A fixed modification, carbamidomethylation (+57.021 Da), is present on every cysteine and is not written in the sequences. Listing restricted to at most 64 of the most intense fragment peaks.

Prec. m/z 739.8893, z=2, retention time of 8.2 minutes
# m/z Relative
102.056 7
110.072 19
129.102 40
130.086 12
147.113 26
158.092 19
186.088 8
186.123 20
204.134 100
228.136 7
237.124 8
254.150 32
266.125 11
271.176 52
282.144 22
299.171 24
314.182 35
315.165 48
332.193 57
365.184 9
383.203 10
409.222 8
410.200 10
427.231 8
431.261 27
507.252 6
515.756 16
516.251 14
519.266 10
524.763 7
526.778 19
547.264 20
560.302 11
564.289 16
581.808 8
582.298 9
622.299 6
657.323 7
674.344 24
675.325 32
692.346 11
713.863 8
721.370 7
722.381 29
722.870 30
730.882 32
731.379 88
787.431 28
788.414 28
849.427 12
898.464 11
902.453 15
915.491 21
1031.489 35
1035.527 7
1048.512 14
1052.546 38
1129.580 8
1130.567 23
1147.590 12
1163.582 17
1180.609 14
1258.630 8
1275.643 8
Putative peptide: unknown
Measured neutral mass: 1477.764 Da

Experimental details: The peptides come from proteins digested with trypsin. Tandem mass spectra were obtained on Q Exactive HF.